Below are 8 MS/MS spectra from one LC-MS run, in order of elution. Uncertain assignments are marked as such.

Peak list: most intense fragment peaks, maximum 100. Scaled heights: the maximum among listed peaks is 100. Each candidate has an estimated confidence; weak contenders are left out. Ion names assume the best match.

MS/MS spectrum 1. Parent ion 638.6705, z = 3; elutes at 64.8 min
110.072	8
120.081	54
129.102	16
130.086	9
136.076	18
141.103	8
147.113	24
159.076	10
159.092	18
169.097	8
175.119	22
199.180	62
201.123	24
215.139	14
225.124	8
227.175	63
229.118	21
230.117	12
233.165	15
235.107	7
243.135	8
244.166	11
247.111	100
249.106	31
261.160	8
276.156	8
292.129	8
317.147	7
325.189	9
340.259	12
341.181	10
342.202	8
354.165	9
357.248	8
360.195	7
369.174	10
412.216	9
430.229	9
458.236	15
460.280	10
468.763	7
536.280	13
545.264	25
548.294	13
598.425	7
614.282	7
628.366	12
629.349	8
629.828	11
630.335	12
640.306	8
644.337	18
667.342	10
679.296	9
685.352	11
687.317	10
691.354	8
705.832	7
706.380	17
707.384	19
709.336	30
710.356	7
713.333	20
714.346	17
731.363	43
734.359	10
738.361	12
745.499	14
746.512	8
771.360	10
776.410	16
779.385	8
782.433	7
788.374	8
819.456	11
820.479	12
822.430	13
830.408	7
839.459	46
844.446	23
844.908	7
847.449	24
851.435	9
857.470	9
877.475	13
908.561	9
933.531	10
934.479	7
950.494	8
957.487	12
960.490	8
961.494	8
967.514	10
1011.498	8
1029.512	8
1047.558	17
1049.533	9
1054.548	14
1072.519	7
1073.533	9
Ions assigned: y1 +K = 147.113, y2 +E = 276.156, y4 +AI = 460.280, y6 +PA = 628.366, y8 +AT(-h2o) = 782.433, y9 +G = 839.459, y10 +Q = 967.514, y11 +S = 1054.548, y15++ = 714.346, b2 +LL = 227.175, b3 +L = 340.259, y1-H2O = 129.102, y1-NH3 = 130.086, y9-NH3 = 822.430, y10-NH3 = 950.494, y15-NH3++ = 705.832, a2 = 199.180, imm F = 120.081
Candidates, best first:
1. LLLFSDGNSQGAT(-h2o)PAAIEK - 85%
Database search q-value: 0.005

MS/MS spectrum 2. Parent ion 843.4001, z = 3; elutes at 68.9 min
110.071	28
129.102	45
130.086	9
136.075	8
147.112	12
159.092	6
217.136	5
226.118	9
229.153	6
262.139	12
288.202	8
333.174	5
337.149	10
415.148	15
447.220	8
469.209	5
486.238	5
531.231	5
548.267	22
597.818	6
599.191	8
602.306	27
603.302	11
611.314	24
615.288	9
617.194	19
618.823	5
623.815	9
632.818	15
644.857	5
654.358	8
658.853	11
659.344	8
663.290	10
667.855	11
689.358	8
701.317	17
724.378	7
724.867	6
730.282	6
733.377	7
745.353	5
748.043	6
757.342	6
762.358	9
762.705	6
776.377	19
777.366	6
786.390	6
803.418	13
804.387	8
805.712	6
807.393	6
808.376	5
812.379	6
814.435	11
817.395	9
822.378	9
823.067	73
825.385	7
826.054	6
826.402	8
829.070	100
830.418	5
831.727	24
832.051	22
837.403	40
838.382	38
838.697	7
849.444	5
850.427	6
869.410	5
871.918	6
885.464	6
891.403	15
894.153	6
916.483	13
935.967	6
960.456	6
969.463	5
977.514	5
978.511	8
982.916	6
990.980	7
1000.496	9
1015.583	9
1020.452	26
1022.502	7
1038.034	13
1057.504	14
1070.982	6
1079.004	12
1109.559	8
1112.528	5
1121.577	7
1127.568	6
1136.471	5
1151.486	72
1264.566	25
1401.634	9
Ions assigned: y1 +K = 147.112, y2 +D = 262.139, y3 +A = 333.174, y4 +N = 447.220, y5 +T = 548.267, y6 +D = 663.290, y7 +L = 776.377, y8 +D = 891.403, y9 +E = 1020.452, y10 +M = 1151.486, y11 +I = 1264.566, y12 +H = 1401.634, y12++ = 701.317, y14++ +IE = 822.378, y15++ +V = 871.918, y16++ +K = 935.967, y17++ +E = 1000.496, y18++ +N = 1057.504, b9 = 1127.568, b10++ +H = 632.818, b11++ +I = 689.358, b16++ = 990.980, y1-H2O = 129.102, y1-NH3 = 130.086, b9-H2O = 1109.559, b10-H2O++ = 623.815, p-H2O+++ = 837.403, imm H = 110.071
Candidates, best first:
1. ENK(carb)NEKVIEHIMEDLDTNADK - 80%

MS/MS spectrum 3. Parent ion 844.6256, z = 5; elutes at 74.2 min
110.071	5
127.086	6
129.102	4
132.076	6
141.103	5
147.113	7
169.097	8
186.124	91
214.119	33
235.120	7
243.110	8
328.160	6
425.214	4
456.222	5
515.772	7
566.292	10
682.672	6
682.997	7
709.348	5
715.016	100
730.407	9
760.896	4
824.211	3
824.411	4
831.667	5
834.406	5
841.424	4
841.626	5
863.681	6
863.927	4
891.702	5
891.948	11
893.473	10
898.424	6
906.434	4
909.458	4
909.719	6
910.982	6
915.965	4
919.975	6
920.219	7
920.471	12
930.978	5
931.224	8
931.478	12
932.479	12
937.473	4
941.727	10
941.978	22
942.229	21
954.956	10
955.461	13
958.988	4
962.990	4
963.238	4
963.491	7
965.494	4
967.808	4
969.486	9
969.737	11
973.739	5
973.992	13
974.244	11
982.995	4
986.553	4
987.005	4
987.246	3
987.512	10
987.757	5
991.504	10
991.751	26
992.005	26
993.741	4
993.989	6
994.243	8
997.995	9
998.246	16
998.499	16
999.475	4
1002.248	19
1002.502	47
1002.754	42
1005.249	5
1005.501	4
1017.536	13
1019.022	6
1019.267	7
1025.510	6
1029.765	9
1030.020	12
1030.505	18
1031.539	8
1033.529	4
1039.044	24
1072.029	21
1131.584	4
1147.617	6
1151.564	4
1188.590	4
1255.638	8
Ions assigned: y1 +K = 147.113, y6 = 730.407, y7 +Y = 893.473, y8++ +H = 515.772, y9 +T = 1131.584, y9++ = 566.292, y12++ +FIE = 760.896, y14++ +C(cam)D = 898.424, y15++ +L = 954.956, y16+++ +H = 682.672, y17++ +P = 1072.029, y17+++ = 715.016, y29+++ = 1188.590, b2 +NV = 214.119, b3 +N = 328.160, b4 +Q = 456.222, b18++ = 1039.044, y1-H2O = 129.102, b18-H2O++ = 1030.020, b18-NH3++ = 1030.505, a2 = 186.124, imm H = 110.071, y15++ isotope = 955.461
Candidates, best first:
1. NVNQSLLELHK(carb)LATDKNDPHLC(cam)DFIETHYLNEQVK - 20%
2. NVNQSLLELHKLATDK(carb)NDPHLC(cam)DFIETHYLNEQVK - 10%
Localization is not certain.

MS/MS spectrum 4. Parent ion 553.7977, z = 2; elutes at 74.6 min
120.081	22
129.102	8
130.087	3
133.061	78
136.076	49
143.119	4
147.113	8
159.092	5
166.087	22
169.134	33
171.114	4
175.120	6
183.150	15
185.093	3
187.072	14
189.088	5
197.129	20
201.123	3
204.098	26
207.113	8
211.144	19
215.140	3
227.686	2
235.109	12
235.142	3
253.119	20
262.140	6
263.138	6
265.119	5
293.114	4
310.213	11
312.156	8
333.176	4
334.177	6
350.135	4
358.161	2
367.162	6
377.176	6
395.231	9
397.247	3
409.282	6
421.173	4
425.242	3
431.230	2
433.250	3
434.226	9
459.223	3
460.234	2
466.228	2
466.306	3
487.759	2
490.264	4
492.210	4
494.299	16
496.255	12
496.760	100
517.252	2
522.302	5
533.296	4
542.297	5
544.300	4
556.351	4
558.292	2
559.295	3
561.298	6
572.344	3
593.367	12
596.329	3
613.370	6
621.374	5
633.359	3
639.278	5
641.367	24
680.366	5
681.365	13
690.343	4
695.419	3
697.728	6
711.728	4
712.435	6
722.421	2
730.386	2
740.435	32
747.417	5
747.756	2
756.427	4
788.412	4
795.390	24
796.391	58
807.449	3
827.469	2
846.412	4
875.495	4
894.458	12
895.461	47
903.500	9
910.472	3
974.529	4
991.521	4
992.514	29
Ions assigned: y1 +N = 133.061, y2 +A = 204.098, y3 +Y = 367.162, y4 +V = 466.228, b5 = 542.297, b6 +V = 641.367, b7 +V = 740.435, b8 +Y = 903.500, b9 +A = 974.529, y2-NH3 = 187.072, y3-NH3 = 350.135, b7-H2O = 722.421, a6 = 613.370, a7 = 712.435, internal PLV = 310.213, internal VYA = 334.177, internal PSPL = 395.231, internal SPLV = 397.247, internal PLVV = 409.282, internal PSPLV = 494.299, internal PLVVY = 572.344, internal PSPLVV = 593.367, imm F = 120.081, imm Y = 136.076
Candidates, best first:
1. FPSPLVVYAN - 98%
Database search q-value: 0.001 | Peptide ends: one end was not made by the enzyme

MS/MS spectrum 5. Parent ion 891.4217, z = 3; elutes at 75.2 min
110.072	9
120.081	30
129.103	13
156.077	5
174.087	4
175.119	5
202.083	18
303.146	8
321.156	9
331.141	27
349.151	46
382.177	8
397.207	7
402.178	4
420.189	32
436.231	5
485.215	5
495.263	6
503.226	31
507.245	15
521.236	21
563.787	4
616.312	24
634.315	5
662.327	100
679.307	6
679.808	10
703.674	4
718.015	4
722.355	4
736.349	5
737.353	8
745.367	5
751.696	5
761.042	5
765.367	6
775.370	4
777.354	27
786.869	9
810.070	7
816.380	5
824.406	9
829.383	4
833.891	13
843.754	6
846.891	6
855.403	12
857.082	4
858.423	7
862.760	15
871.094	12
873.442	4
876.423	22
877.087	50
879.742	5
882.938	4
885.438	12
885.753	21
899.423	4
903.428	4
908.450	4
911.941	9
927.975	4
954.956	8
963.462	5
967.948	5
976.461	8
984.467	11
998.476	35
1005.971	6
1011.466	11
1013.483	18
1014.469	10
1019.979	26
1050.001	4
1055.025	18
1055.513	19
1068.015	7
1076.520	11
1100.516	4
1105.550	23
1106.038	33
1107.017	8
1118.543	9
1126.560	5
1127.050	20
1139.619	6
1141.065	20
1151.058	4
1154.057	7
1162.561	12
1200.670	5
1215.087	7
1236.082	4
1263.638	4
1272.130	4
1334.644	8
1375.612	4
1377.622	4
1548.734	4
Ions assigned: y1 +R = 175.119, y3 +NF = 436.231, y5 +PE = 662.327, y6 +D = 777.354, y7 +V = 876.423, y8 +H = 1013.483, y8++ = 507.245, y9 +L = 1126.560, y9++ = 563.787, y12++ +C(cam)DK(carb) = 786.869, y13++ +H = 855.403, y14++ +L = 911.941, y15++ +E = 976.461, y16++ +S = 1019.979, y17++ +L = 1076.520, b5 = 521.236, b6 +L = 634.315, b12 = 1375.612, b17++ = 1005.971, y7-H2O = 858.423, y13-NH3++ = 846.891, y14-NH3++ = 903.428, y15-NH3++ = 967.948, y16-NH3++ = 1011.466, y17-NH3++ = 1068.015, b5-H2O = 503.226, b6-H2O = 616.312, p-NH3+++ = 885.753, imm H = 110.072, imm F = 120.081
Candidates, best first:
1. GTFSQLSELHC(cam)DK(carb)LHVDPENFR - 45%
2. (carb)-GTFSQLSELHC(cam)DKLHVDPENFR - 35%
Localization is not certain.

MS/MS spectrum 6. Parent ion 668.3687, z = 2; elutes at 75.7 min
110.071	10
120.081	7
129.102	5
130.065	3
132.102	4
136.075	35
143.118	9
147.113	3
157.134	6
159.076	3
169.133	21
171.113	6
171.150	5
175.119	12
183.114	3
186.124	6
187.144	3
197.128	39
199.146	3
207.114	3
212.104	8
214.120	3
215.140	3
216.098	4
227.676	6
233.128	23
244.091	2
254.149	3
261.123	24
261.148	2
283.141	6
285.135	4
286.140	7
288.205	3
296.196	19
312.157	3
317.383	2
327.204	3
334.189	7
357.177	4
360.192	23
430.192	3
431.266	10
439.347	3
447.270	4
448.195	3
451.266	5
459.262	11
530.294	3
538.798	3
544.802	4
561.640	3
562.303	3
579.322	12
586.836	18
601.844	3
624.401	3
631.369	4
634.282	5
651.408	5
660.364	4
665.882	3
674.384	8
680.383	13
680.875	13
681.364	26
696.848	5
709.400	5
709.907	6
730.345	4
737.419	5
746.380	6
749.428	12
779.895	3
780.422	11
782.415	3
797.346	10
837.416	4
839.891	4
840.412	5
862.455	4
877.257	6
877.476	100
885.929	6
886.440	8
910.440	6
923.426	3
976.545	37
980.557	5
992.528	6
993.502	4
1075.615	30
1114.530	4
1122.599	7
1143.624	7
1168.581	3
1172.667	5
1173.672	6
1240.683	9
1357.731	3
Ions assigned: y1 +I = 132.102, y2 +T(-h2o) = 215.140, y6 = 681.364, y7 +V = 780.422, y8 +P = 877.476, y9 +V = 976.545, y10 +V = 1075.615, y11 +P = 1172.667, y11++ = 586.836, b2 +YP = 261.123, b3 +V = 360.192, b4 +V = 459.262, y2-H2O = 197.128, a2 = 233.128, a4 = 431.266, internal VV-CO = 171.150, internal VV = 199.146, internal PVV = 296.196, internal PVH = 334.189, internal PVHL = 447.270, internal PVHLD = 562.303, imm H = 110.071, imm Y = 136.075, y11 isotope = 1173.672
Candidates, best first:
1. YPVVPVHLDTT(-h2o)I - 60%
2. YPVVPVHLD(-h2o)TTI - 15%
3. YPVVPVHLDT(-h2o)TI - 10%
Localization is not certain.

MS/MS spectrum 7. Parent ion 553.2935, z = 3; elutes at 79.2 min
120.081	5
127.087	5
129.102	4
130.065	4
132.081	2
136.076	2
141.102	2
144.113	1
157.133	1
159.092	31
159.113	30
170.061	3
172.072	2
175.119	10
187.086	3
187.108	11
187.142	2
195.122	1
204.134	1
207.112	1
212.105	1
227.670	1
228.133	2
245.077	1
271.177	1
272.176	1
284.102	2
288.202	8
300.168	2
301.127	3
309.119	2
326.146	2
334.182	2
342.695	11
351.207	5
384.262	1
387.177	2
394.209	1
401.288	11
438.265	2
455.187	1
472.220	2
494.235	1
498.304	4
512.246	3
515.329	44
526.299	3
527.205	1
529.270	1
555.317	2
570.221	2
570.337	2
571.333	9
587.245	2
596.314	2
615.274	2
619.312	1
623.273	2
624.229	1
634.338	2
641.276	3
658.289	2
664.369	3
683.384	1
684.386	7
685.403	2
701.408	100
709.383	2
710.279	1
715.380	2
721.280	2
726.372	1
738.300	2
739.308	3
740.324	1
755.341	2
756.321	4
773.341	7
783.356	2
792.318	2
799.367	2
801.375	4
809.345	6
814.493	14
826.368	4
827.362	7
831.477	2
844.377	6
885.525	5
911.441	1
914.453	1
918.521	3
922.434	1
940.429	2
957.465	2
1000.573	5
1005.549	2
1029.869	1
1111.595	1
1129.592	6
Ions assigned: y1 +R = 175.119, y2 +L = 288.202, y3 +L = 401.288, y4 +N = 515.329, y5 +W = 701.408, y5++ = 351.207, y6 +I = 814.493, y7 +A = 885.525, y9 +ED = 1129.592, b2 +SV = 187.108, b5 +NGK(carb) = 529.270, b7 +ED = 773.341, b7++ = 387.177, b8 +A = 844.377, b9 +I = 957.465, y2-NH3 = 271.177, y3-NH3 = 384.262, y4-NH3 = 498.304, y5-NH3 = 684.386, y5-NH3++ = 342.695, y9-H2O = 1111.595, b5-NH3 = 512.246, b7-H2O = 755.341, b7-NH3 = 756.321, b8-H2O = 826.368, b8-NH3 = 827.362, b9-NH3 = 940.429, a2 = 159.113, internal NG = 172.072, internal NL = 228.133, internal ED = 245.077, internal IW-CO = 272.176, internal IW = 300.168, internal WN = 301.127, imm W = 159.092
Candidates, best first:
1. SVNGK(carb)EDAIWNLLR - 80%
2. (carb)-SVNGKEDAIWNLLR - 5%
Localization is not certain.

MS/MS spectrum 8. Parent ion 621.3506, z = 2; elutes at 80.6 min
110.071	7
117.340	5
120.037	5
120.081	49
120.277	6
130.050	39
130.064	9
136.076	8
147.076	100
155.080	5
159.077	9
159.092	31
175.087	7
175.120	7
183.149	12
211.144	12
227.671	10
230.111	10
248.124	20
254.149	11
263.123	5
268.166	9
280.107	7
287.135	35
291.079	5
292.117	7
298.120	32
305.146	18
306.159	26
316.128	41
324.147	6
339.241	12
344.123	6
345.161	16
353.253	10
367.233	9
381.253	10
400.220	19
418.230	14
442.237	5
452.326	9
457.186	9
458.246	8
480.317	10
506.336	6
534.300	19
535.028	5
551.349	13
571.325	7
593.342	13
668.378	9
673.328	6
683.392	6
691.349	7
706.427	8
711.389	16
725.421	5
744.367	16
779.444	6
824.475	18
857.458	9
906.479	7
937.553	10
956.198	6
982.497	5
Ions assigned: y1 +Q = 147.076, y2 +T = 248.124, y3 +G = 305.146, y4 +I = 418.230, y6 +C(cam)I = 691.349, b3 +VGP = 254.149, b4 +L = 367.233, b5 +L = 480.317, b6 +A = 551.349, b7 +C(cam) = 711.389, b8 +I = 824.475, b9 +I = 937.553, y1-NH3 = 130.050, y2-H2O = 230.111, y3-H2O = 287.135, y4-H2O = 400.220, y6-H2O = 673.328, y7-H2O = 744.367, y8-H2O = 857.458, a4 = 339.241, a5 = 452.326, a7 = 683.392, internal GP = 155.080, internal GT = 159.077, internal PL-CO = 183.149, internal PL = 211.144, internal GPL = 268.166, internal LAC(cam) = 345.161, internal LLAC(cam) = 458.246, internal PLLAC(cam)I = 668.378
Candidates, best first:
1. VGPLLAC(cam)IIGTQ - 99%
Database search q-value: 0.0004 | Peptide ends: one end was not made by the enzyme

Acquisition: The sample was prepared from Homo sapiens. enzyme=trypsin. Precursors were fragmented using HCD; instrument: Orbitrap Exploris 480.